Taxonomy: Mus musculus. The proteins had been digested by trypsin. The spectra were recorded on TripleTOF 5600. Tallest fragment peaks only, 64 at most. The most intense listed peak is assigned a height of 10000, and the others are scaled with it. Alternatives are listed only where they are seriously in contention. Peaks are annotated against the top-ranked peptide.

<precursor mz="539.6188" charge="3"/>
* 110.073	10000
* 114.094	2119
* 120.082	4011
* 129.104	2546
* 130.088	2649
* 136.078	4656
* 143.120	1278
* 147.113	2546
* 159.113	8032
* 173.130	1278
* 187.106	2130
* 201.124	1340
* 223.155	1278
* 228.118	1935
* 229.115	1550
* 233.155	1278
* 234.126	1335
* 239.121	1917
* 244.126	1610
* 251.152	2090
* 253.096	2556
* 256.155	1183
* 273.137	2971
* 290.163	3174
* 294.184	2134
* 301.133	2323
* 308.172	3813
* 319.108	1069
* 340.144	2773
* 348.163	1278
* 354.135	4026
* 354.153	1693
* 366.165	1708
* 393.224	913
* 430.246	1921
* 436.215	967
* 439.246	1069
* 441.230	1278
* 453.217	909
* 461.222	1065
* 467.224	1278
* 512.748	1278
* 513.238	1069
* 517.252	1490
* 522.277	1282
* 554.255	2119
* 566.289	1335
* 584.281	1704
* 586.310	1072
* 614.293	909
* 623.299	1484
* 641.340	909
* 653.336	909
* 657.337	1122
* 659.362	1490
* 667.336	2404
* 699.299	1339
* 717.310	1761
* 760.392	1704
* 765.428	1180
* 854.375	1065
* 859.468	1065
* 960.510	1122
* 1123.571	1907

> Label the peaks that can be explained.
110.073,Imm-H
120.082,Imm-F
130.088,y1-NH3
136.078,Imm-Y
147.113,y1
159.113,a2
187.106,b2
244.126,b3
294.184,y2
308.172,int. GIH
467.224,int. THDL
641.340,y5-H2O
653.336,b12-H2O^2
657.337,b6
659.362,y5
760.392,y6
859.468,y7
960.510,y8
1123.571,y9

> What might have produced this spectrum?
SVGIHYTVTHDLFK, 0.99

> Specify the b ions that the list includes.
b2, b3 and b6.

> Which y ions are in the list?
y1, y2, y5, y6, y7, y8 and y9.

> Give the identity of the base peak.
At m/z 110.073: Imm-H, corresponding to the immonium ion of histidine.

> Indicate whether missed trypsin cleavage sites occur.
Missed cleavages: none.